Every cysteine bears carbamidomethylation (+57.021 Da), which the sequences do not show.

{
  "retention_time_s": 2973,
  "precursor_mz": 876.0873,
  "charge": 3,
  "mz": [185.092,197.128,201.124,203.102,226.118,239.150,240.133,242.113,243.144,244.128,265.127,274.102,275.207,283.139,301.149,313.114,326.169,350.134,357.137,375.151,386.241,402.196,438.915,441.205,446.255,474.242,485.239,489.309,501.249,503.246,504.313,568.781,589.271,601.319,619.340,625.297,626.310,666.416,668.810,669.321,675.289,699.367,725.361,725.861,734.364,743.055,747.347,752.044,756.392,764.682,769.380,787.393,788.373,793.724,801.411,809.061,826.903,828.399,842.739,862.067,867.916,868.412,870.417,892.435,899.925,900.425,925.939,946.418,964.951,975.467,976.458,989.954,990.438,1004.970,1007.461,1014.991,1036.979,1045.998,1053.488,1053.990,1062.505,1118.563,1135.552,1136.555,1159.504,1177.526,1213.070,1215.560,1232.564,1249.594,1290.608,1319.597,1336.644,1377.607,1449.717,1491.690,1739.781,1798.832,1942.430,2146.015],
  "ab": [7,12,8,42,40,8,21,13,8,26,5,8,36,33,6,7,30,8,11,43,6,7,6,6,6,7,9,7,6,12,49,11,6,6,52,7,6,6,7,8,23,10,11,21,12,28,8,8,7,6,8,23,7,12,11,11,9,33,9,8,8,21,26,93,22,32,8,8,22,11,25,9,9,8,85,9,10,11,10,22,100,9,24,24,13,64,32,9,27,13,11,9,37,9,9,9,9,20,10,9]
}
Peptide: TTGDKPVEFSDLSNKN(deam)GTDDTQKK, probability 99%
Mods: deamidation on N16; Formula: C109H176N30O45; Theoretical neutral mass: 2625.2406 Da; Mass error: -0.2 ppm; Matched intensity: 66%; Bond coverage: 17 of 23; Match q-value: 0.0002; Observed mass: 2625.240 Da; Residues the ladder does not order: G3-D4, P6-V7, G17-T18, T21-Q22
Assignments: 185.092 = b2-18, 197.128 = int(PV), 201.124 = int(LS), 203.102 = b2, 242.113 = b3-18, 243.144 = int(NK), 244.128 = int(DK), 274.102 = int(TGD), 275.207 = y2, 301.149 = int(GDK), 326.169 = int(PVE), 350.134 = int(FSD), 357.137 = b4-18, 375.151 = b4, 386.241 = y3-17, 402.196 = int(TGDK), 485.239 = b5-18, 503.246 = b5, 504.313 = y4, 589.271 = b11^2, 601.319 = y5-18, 619.340 = y5, 625.297 = y11^2, 668.810 = y12^2, 699.367 = b7, 725.361 = y13^2, 734.364 = y6, 828.399 = b8, 867.916 = b16^2, 870.417 = parent-17^3, 892.435 = y8, 899.925 = y16^2, 900.425 = y16^2 13C, 975.467 = b9, 990.438 = y9-17, 1004.970 = y18-18^2, 1007.461 = y9, 1053.488 = y19-18^2, 1053.990 = y19-17^2, 1062.505 = b10, 1135.552 = y10, 1136.555 = y10 13C, 1177.526 = b11, 1232.564 = y11-17, 1249.594 = y11, 1290.608 = b12, 1319.597 = y12-17, 1336.644 = y12, 1449.717 = y13, 1491.690 = b14, 1798.832 = y16

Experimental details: The sample under study is from Mytilus edulis. The sample: material: digestive gland mitochondria; extract: phosphoprotein enrichment; treatment: hypoxia-reoxygenation (10 min anoxia, 15 min reoxygenation). Protein cleavage by trypsin. Mass spectrometer used: Q Exactive.